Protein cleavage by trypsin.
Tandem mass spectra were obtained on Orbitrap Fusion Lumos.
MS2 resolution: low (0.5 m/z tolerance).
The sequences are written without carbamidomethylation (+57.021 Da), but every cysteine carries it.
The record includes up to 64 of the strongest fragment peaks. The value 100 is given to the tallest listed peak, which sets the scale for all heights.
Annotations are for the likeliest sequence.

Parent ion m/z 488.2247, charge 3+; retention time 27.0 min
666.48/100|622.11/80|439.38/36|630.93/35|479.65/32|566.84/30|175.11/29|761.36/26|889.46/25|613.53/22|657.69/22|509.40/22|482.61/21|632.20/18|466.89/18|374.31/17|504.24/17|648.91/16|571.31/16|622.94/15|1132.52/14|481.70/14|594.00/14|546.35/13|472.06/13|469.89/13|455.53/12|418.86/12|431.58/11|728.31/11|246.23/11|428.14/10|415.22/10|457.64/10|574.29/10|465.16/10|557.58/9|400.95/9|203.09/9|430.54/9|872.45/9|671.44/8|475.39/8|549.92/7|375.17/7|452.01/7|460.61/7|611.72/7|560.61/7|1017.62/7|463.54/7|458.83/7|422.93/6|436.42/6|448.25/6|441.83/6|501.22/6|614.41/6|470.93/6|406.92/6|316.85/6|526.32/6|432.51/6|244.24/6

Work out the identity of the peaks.
y1 at 175.11 | y2 at 246.23 | y4 at 504.24 | y5 at 632.20 | y5++ at 316.85 | y6 at 761.36 | y7 at 889.46 | y8 at 1017.62 | y8++ at 509.40 | y9 at 1132.52 | y9++ at 566.84 | y10++ at 630.93 | y11++ at 666.48 | b2 at 203.09 | b5 at 574.29 | b4-H2O at 428.14 | precursor-H2O+++ at 482.61

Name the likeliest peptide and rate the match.
MAQDKQEQEEAR
Confidence: very high, 99%

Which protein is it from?
Src substrate cortactin isoform X1 (CTTN, A0ABM5F9F7), residues 376 to 387.

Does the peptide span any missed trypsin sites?
1, C-terminal to K5.

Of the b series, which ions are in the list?
b2 and b5.